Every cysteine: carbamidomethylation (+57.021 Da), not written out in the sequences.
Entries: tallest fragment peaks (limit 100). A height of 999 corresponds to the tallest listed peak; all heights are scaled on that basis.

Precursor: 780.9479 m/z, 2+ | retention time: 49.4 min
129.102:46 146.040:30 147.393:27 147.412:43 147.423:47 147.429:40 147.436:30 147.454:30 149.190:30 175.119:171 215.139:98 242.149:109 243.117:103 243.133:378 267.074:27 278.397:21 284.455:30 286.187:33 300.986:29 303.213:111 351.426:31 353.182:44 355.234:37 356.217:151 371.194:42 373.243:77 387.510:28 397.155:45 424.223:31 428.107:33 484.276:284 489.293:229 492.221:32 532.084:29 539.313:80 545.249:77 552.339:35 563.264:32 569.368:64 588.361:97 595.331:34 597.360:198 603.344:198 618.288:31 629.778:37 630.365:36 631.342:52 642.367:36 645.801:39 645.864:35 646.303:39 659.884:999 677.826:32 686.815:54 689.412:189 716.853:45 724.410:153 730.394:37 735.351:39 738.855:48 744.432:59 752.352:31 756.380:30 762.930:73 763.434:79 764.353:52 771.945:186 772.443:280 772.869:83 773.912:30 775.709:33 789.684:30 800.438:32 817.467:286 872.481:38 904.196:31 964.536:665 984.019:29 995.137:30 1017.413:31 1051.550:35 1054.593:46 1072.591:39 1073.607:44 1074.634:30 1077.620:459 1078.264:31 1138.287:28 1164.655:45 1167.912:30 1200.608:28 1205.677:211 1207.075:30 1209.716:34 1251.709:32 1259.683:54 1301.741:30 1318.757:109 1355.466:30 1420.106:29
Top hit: IELQLFQTVWKR
P(correct): 0.99
Chemical formula: C74H117N19O18; Error: -0.7 ppm; Explained intensity: 70%; Order taken from the database: none
Matched peaks: 175.119 y1 | 303.213 y2 | 489.293 y3 | 588.361 y4 | 689.412 y5 | 817.467 y6 | 964.536 y7 | 1077.620 y8 | 539.313 y8^2 | 1205.677 y9 | 603.344 y9^2 | 1318.757 y10 | 659.884 y10^2 | 724.410 y11^2 | 243.133 b2 | 356.217 b3 | 484.276 b4 | 597.360 b5 | 744.432 b6 | 872.481 b7 | 286.187 y2-17 | 800.438 y6-17 | 1301.741 y10-17 | 1054.593 b9-18 | 215.139 a2 | 569.368 a5 | 771.945 p-18^2 | 242.149 int(LQ) | 353.182 int(ELQ-18) | 355.234 int(LQL) | 371.194 int(ELQ) | 772.443 p-18^2 13C

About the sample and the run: Fragmentation was done with HCD. The sample consists of synthetic peptides.